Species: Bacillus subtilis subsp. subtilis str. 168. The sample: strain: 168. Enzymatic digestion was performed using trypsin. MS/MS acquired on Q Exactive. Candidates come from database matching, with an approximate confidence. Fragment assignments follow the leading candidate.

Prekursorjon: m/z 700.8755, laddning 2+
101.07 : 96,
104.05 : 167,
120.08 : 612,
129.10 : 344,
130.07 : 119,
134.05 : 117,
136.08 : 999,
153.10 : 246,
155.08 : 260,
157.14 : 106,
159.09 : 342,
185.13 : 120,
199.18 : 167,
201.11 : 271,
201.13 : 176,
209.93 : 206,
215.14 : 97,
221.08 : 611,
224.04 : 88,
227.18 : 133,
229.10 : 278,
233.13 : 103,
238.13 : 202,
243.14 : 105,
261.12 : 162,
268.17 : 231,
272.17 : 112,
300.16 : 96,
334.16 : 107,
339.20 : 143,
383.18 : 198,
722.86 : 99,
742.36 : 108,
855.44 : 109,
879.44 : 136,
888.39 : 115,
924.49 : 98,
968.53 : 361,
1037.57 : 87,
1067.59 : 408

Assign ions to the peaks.
134.05 → y1 +D
221.08 → y2 +S
334.16 → y3 +L
300.16 → b3 +ADI
742.36 → b7
855.44 → b8 +L
968.53 → b9 +L
1067.59 → b10 +V
120.08 → immonium F

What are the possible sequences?
ADIFSAHLLVLSD
P(correct): 0.98

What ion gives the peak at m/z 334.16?
The ion at m/z 334.16 is y3, corresponding to the last 3 residues (LSD), charge 1+.

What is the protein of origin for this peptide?
Phosphoenolpyruvate-protein phosphotransferase (ptsI, P08838), residues 70 to 82.

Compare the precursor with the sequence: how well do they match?
Against the calculated m/z of 700.8746, the error is +1.2 ppm.